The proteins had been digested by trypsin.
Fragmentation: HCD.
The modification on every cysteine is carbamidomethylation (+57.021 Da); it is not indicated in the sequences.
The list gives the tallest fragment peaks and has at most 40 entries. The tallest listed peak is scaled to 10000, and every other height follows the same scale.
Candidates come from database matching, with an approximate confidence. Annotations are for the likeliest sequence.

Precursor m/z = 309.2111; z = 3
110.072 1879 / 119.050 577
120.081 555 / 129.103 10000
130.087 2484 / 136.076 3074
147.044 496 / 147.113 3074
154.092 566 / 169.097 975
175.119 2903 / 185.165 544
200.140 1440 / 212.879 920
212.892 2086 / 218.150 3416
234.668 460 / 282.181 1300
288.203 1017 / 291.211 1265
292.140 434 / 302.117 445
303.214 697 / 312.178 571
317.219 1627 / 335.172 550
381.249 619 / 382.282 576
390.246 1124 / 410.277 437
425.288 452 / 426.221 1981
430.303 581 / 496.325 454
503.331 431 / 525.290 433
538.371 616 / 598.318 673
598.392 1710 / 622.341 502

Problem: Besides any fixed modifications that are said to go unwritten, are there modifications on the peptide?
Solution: No, none to report.

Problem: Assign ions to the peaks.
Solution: 147.113 y1, 218.150 y2, 317.219 y3, 430.303 y4, 598.392 y6, 200.140 b2, 425.288 b4, 496.325 b5, 129.103 y1-18, 130.087 y1-17, 282.181 int PAL, 381.249 int PALV, 410.277 int KPAL

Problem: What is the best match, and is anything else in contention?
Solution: AKKPALVAK [very high, 99%]

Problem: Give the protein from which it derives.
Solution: Elongation factor 1-delta (EEF1D, P29692, Homo sapiens), residues 187 to 195 (shared; other genes: 1).